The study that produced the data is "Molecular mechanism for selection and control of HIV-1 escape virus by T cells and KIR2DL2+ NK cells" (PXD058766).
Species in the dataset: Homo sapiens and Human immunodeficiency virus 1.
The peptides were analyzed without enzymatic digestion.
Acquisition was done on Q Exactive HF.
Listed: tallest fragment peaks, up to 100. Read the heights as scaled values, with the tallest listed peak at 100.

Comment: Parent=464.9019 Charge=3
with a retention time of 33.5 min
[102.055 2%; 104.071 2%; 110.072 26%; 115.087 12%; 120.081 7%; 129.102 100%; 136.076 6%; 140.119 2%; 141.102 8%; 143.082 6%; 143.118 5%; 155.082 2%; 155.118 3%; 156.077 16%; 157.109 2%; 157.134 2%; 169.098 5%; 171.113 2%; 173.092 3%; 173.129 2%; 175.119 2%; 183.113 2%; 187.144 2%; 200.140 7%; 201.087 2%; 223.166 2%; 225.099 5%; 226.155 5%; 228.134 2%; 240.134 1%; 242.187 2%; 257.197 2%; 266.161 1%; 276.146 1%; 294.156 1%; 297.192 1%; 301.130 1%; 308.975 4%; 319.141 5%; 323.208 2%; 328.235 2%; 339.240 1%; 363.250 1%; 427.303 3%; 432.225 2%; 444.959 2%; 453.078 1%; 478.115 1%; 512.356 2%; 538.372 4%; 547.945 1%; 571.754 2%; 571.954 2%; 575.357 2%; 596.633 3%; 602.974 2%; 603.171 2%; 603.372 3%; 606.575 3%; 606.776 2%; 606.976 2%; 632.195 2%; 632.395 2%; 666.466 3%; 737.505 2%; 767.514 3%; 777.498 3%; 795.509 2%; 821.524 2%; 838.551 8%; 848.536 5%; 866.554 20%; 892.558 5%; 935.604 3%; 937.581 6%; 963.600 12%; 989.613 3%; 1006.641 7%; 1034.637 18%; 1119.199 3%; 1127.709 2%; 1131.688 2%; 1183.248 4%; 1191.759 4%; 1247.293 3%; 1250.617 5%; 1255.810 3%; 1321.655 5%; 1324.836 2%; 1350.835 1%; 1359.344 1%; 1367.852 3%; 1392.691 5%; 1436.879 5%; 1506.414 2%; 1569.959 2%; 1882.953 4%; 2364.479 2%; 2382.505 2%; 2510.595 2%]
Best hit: AAAKKDNDFIYH - 0.90
Mods: none
Elemental formula: C63H93N17O19
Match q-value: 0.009
From protein: Programmed cell death 6-interacting protein (PDCD6IP, Q8WUM4)
Location: 309-320
Fragment assignments: 110.072 [imm. H], 115.087 [a2], 120.081 [imm. F], 136.076 [imm. Y], 143.082 [b2], 156.077 [y1], 301.130 [y2-18], 319.141 [y2], 432.225 [y3], 1250.617 [y10], 1321.655 [y11], 1392.691 [p]